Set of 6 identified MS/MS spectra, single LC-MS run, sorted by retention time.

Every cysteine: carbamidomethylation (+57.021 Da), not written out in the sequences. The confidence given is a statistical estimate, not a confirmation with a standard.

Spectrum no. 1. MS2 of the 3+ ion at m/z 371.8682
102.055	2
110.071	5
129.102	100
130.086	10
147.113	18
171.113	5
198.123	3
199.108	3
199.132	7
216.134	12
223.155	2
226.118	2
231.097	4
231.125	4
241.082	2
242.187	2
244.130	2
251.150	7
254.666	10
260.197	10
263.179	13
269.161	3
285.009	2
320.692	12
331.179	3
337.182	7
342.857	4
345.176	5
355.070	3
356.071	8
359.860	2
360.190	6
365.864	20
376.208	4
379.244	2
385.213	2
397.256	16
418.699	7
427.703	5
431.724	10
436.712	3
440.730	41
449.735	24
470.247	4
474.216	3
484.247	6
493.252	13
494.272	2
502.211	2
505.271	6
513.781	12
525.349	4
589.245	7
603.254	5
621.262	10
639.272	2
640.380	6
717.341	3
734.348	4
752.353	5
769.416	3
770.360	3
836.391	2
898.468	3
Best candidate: SKEEDKHLK
Est. probability: 99%
Modifications: none
Elemental formula: C47H80N14O17
Matched intensity: 79%
Order not fixed by the main ion series: none
Assigned peaks: y1 (147.113), y2 (260.197), y3 (397.256), y3++ (199.132), y4 (525.349), y4++ (263.179), y5 (640.380), y5++ (320.692), y6 (769.416), y6++ (385.213), y7 (898.468), y7++ (449.735), y8++ (513.781), y8+++ (342.857), b2 (216.134), b3 (345.176), b4 (474.216), b5 (589.245), b6 (717.341), b7++ (427.703), b8++ (484.247), y1-H2O (129.102), y1-NH3 (130.086), y2-H2O (242.187), y3-H2O (379.244), y4-NH3++ (254.666), y6-H2O++ (376.208), y7-H2O++ (440.730), y8-NH3++ (505.271), b2-H2O (198.123), b2-NH3 (199.108), b7-H2O (836.391), b7-H2O++ (418.699), parent-H2O+++ (365.864), internal HL-CO (223.155), internal DK (244.130), internal HL (251.150), internal DKHL (494.272), internal KEED (502.211), immonium E (102.055), immonium H (110.071)

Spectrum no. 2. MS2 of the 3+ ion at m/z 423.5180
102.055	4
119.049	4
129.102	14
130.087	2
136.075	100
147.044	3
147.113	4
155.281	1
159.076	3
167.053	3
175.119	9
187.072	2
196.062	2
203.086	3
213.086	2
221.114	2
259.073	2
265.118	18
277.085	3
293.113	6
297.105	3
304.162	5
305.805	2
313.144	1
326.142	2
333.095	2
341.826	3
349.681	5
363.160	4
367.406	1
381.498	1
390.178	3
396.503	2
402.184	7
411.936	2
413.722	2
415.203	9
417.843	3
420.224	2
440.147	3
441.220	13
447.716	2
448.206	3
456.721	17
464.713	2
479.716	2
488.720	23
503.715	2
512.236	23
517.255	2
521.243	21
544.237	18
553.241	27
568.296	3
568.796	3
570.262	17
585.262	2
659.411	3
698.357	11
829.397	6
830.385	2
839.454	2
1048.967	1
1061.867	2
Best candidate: YEM[+15.9949]MKEHER
Est. probability: 99%
Modifications: oxidation on M3
Elemental formula: C52H81N15O18S2
Matched intensity: 73%
Order not fixed by the main ion series: none
Assigned peaks: y1 (175.119), y2 (304.162), y3 (441.220), y3++ (221.114), y4 (570.262), y5 (698.357), y5++ (349.681), y6 (829.397), y6++ (415.203), y7++ (488.720), y8++ (553.241), b2 (293.113), b3 (440.147), y7-CH4SO++ (456.721), y7-H2O++ (479.716), y8-CH4SO++ (521.243), y8-H2O++ (544.237), a2 (265.118), parent-CH4SO+++ (402.184), parent-NH3+++ (417.843), internal EM[+15.9949]-H2O (259.073), internal EM[+15.9949] (277.085), immonium E (102.055), immonium Y (136.075)

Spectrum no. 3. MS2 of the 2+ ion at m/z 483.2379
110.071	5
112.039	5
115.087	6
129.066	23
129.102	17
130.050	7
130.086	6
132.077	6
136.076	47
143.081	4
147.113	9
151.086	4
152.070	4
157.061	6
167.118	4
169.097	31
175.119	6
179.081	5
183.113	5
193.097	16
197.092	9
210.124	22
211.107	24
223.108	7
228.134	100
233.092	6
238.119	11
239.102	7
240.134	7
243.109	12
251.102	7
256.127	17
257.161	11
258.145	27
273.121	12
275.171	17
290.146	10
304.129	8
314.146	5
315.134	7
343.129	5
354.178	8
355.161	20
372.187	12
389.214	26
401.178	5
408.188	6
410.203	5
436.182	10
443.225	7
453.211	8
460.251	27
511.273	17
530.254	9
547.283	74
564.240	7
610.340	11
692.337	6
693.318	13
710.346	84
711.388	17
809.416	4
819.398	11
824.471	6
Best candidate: [+42.0106]-NVYSANQK
Est. probability: 99%
Modifications: acetylation on the N-terminus
Elemental formula: C41H64N12O15
Matched intensity: 66%
Order not fixed by the main ion series: none
Assigned peaks: y1 (147.113), y2 (275.171), y3 (389.214), y4 (460.251), y5 (547.283), y6 (710.346), y7 (809.416), b1 (157.061), b2 (256.127), y1-H2O (129.102), y1-NH3 (130.086), y2-H2O (257.161), y2-NH3 (258.145), y3-NH3 (372.187), y4-NH3 (443.225), y5-NH3 (530.254), y6-H2O (692.337), y6-NH3 (693.318), b2-H2O (238.119), b2-NH3 (239.102), b3-H2O (401.178), a1 (129.066), a2 (228.134), internal YS-CO (223.108), internal YS-H2O (233.092), internal NQ (243.109), internal YS (251.102), internal SAN (273.121), internal ANQ (314.146), internal YSAN (436.182), immonium Y (136.076)

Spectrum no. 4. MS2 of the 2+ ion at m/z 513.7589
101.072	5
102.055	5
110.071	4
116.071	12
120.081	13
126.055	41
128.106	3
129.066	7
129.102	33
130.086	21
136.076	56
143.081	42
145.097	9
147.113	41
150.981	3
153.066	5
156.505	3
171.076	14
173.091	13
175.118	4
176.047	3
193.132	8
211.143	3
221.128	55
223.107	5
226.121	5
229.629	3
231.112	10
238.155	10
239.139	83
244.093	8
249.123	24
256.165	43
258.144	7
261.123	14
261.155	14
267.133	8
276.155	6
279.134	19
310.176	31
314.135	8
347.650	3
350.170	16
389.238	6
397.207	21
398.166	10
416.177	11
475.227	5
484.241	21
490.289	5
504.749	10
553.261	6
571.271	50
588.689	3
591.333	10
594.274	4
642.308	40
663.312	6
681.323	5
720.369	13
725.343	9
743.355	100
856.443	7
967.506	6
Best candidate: [+42.0106]-QITASSSYK
Est. probability: 99%
Modifications: acetylation on the N-terminus
Elemental formula: C44H71N11O17
Matched intensity: 54%
Order not fixed by the main ion series: none
Assigned peaks: y1 (147.113), y2 (310.176), y3 (397.207), y4 (484.241), y5 (571.271), y6 (642.308), y7 (743.355), y8 (856.443), b1 (171.076), y1-H2O (129.102), y1-NH3 (130.086), y5-H2O (553.261), y7-H2O (725.343), b2-NH3 (267.133), a1 (143.081), a2 (256.165), parent-H2O++ (504.749), internal TA-CO (145.097), internal TA (173.091), immonium Q (101.072), immonium Y (136.076)

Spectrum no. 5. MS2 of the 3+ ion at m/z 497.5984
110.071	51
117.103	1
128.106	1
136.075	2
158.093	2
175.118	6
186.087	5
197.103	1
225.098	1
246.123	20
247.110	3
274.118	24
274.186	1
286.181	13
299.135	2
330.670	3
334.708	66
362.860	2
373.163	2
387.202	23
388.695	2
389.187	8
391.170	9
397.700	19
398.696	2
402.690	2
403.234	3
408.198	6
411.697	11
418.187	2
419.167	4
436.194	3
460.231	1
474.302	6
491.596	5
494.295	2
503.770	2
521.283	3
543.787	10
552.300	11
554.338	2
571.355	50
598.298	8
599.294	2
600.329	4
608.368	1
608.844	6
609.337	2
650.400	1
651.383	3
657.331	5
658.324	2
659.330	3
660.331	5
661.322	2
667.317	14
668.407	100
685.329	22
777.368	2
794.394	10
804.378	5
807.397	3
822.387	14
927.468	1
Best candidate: [-17.0265]-QYLPNSHPPTVVR
Est. probability: 99%
Modifications: cyclisation to pyroglutamate on the N-terminus
Elemental formula: C68H103N19O19
Matched intensity: 58%
Order not fixed by the main ion series: Q1-Y2, N5-S6, T10-V11
Assigned peaks: y1 (175.118), y2 (274.186), y4 (474.302), y5 (571.355), y5++ (286.181), y6 (668.407), y6++ (334.708), y7++ (403.234), y9++ (503.770), y10++ (552.300), y11++ (608.844), y1-NH3 (158.093), y6-H2O (650.400), y6-NH3 (651.383), y10-NH3++ (543.787), y11-NH3++ (600.329), a2 (247.110), parent-H2O+++ (491.596), internal SH-CO (197.103), internal SH (225.098), internal PNS (299.135), internal PNSH (436.194), internal PPTVV (494.295), immonium H (110.071), immonium Y (136.075)

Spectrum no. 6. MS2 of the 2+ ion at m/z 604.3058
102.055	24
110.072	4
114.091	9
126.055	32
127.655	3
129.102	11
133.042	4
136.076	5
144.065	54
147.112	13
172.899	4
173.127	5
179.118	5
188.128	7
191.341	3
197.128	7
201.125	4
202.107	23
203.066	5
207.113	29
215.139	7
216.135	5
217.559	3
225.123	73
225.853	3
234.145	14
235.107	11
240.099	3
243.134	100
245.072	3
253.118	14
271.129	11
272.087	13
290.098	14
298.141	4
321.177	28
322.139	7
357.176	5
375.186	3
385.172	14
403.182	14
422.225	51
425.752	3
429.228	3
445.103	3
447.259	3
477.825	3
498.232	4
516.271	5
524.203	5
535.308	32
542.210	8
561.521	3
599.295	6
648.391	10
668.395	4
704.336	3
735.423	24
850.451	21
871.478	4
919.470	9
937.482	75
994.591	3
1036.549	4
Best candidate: [+42.0106]-EVSDSLLTSSK
Est. probability: 99%
Modifications: acetylation on the N-terminus
Elemental formula: C50H86N12O22
Matched intensity: 65%
Order not fixed by the main ion series: none
Assigned peaks: y1 (147.112), y2 (234.145), y3 (321.177), y4 (422.225), y5 (535.308), y6 (648.391), y7 (735.423), y8 (850.451), y9 (937.482), y10 (1036.549), b2 (271.129), y1-H2O (129.102), y2-H2O (216.135), y9-H2O (919.470), b2-H2O (253.118), b5-H2O (542.210), a1 (144.065), a2 (243.134), internal SL-CO (173.127), internal LT-H2O (197.128), internal SL (201.125), internal SD (203.066), internal LT (215.139), internal SDS-H2O (272.087), internal SDS (290.098), internal SDSL (403.182), immonium E (102.055)

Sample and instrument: Source organism: Homo sapiens. Digestion was done with trypsin. Fragmentation was carried out by HCD.